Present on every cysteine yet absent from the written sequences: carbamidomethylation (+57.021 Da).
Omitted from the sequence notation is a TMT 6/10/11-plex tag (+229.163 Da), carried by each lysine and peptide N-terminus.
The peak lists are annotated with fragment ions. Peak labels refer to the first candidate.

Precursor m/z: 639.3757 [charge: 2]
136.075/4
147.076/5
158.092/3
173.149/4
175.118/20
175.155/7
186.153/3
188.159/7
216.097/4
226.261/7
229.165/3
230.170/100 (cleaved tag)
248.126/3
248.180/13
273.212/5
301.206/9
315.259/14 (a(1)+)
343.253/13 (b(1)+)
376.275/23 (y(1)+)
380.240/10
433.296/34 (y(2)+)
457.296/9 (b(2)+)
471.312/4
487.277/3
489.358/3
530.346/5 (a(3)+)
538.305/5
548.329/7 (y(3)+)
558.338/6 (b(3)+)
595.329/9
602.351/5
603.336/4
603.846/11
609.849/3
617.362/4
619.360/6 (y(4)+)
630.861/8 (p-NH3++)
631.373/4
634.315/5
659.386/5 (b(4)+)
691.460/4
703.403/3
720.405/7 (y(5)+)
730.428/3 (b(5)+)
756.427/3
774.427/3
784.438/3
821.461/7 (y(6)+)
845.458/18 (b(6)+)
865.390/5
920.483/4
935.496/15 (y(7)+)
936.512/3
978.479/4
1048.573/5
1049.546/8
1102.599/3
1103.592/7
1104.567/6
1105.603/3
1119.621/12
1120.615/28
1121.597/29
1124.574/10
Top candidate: INTTADGK, 99%
Modified residues: only the fixed ones; Elemental formula: C49[13C]8H98N12[15N]2O18; Matched intensity: 48%; Protein: Tyrosine-protein kinase ABL2 (ABL2, P42684); Protein's organism: Homo sapiens; Precursor neutral mass: 1276.737 Da; Stretches of unproven order: none

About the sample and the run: Sampled organism(s): Homo sapiens. Sample conditions: strain: SaOS-2; material: osteosarcoma cells; tmt mix: MST4 overexpression and empty vector control, three replicates each. Digested with trypsin. Tandem mass spectra were obtained on Orbitrap Fusion by means of HCD fragmentation.